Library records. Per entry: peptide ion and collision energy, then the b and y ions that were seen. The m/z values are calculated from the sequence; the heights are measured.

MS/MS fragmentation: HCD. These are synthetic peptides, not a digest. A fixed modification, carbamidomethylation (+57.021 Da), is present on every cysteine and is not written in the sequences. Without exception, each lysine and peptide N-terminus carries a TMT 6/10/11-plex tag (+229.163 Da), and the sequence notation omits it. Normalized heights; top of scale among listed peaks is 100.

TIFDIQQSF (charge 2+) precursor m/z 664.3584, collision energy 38
706.397,"100" [b4]|819.481,"24" [b5]|166.086,"15" [y1]|444.302,"15" [b2]|947.540,"14" [b6]|
253.118,"10" [y2]|591.370,"9" [b3]|331.218,"7" [b1]|1075.599,"1" [b7]

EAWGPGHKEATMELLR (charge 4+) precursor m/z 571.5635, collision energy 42
359.213,"100" [b1]|430.250,"100" [b2]|673.351,"73" [b4]|175.119,"58" [y1]|616.329,"39" [b3]|
827.425,"29" [b6]|401.287,"19" [y3]|661.370,"18" [y5]|762.418,"18" [y6]|833.455,"18" [y7]|
962.498,"16" [y8]|530.330,"14" [y4]|660.381,"13" [y9^2]|834.459,"10" [y13^2]|288.203,"9" [y2]|
441.252,"8" [b8^3]|482.746,"5" [b7^2]|728.911,"5" [y10^2]|770.403,"5" [b5]|484.266,"4" [b9^3]|
757.422,"4" [y11^2]|964.484,"3" [b7]|507.945,"2" [b10^3]|725.896,"2" [b9^2]|805.948,"2" [y12^2]|
1319.755,"2" [y9]|417.231,"1" [y7^2]|628.322,"1" [b13^3]

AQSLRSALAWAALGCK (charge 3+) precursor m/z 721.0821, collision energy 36
376.276,"100" [y1]|593.328,"100" [y3]|692.899,"89" [b11^2]|728.417,"78" [b12^2]|657.380,"56" [b10^2]|
777.449,"56" [y5]|564.340,"44" [b9^2]|848.486,"33" [y6]|301.207,"22" [b1]|536.306,"22" [y2]|
784.959,"22" [b13^2]|1127.673,"22" [b9]|393.245,"11" [b5^2]|528.822,"11" [b8^2]|629.382,"11" [b4]|
813.470,"11" [b14^2]|893.485,"11" [b15^2]|931.019,"11" [y15^2]|1034.565,"11" [y7]|1384.790,"11" [b11]

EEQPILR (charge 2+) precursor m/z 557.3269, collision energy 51
175.119,"100" [y1]|616.314,"87" [b3]|488.255,"81" [b2]|359.213,"43" [b1]|498.340,"15" [y4]|
288.203,"12" [y2]|713.367,"8" [b4]|626.398,"6" [y5]|755.441,"5" [y6]|401.287,"2" [y3]|
826.451,"2" [b5]

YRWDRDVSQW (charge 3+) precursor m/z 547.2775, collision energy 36
654.338,"100" [b8^2]|561.288,"90" [b6^2]|205.097,"83" [y1]|425.724,"79" [b4^2]|718.368,"55" [b9^2]|
790.384,"38" [y6]|850.441,"38" [b4]|275.171,"28" [b2^2]|503.775,"24" [b5^2]|905.411,"21" [y7]|
610.822,"17" [b7^2]|1091.490,"14" [y8]

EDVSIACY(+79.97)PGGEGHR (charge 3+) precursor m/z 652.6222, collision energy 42
709.338,"100" [y7]|660.340,"98" [b4]|175.119,"48" [y1]|474.240,"48" [b2]|612.285,"41" [y6]|
773.424,"33" [b5]|573.308,"32" [b3]|844.461,"27" [b6]|369.199,"19" [y3]|355.172,"17" [y7^2]|
555.263,"11" [y5]|952.367,"8" [y8]|312.178,"7" [y2]|359.213,"7" [b1]|1004.492,"5" [b7]|
498.242,"4" [y4]|1112.398,"4" [y9]

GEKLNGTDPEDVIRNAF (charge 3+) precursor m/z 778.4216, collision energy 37
637.361,"100" [b8^2]|1060.542,"51" [y9]|807.922,"24" [b11^2]|719.420,"22" [y6]|500.813,"12" [b5^2]|
579.848,"8" [b7^2]|834.447,"7" [y7]|529.324,"6" [b6^2]|857.457,"6" [b12^2]|387.250,"5" [b3^2]|
443.792,"5" [b4^2]|416.234,"4" [b2]|166.086,"3" [y1]|507.267,"3" [y4]|620.352,"3" [y5]|
750.409,"3" [b10^2]|913.999,"3" [b13^2]|287.192,"2" [b1]|963.489,"2" [y8]|1273.715,"2" [b8]|
1333.638,"2" [y12]|237.123,"1" [y2]|530.775,"1" [y9^2]|1175.569,"1" [y10]

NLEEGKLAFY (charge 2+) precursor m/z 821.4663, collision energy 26
657.395,"100" [b8^2]|730.929,"100" [b9^2]|621.877,"41" [b7^2]|565.335,"19" [b6^2]|586.340,"18" [b3]|
715.382,"18" [b4]|344.213,"17" [b1]|457.297,"13" [b2]|927.550,"13" [y6]|1056.593,"10" [y7]|
1185.635,"9" [y8]|1298.719,"8" [y9]|329.150,"3" [y2]|772.404,"2" [b5]